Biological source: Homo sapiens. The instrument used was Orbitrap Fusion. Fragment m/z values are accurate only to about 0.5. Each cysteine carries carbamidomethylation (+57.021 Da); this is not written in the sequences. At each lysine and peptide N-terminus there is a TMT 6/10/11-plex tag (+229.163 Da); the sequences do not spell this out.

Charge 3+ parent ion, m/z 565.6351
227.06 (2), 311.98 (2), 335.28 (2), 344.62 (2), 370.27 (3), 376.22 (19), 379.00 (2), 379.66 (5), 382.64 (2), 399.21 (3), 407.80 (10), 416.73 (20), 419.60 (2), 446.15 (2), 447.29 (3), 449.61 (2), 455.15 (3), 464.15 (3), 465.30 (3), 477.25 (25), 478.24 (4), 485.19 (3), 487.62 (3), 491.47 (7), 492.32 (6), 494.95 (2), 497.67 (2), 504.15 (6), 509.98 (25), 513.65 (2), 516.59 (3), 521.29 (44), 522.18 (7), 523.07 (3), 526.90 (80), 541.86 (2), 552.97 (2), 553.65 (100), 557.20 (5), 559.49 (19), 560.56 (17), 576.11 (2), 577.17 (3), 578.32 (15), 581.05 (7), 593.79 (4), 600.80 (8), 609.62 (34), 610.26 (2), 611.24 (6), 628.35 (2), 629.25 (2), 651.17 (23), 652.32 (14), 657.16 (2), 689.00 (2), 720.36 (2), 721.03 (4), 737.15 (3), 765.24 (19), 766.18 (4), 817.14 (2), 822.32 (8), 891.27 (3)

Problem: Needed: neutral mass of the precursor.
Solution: 1693.883 Da. Working: subtract the proton mass 1.00728 from the m/z, then multiply by 3.

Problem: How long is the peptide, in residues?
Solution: 11 residues.

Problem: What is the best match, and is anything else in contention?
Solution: FGFAIGS[+79.9663]QTTK [0.98]

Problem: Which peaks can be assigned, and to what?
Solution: 376.22: y1+, 416.73: y6-H3PO4++, 446.15: b7-H3PO4++, 477.25: y2+, 478.24: y2+ iso1, 578.32: y3+, 600.80: b9-H2O++, 609.62: b9++, 765.24: b5+, 766.18: b5+ iso1, 822.32: b6+

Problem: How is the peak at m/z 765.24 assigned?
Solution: m/z 765.24 = b5+; the first 5 residues (FGFAI), charge 1+.

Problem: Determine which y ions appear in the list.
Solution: y1, y2 and y3.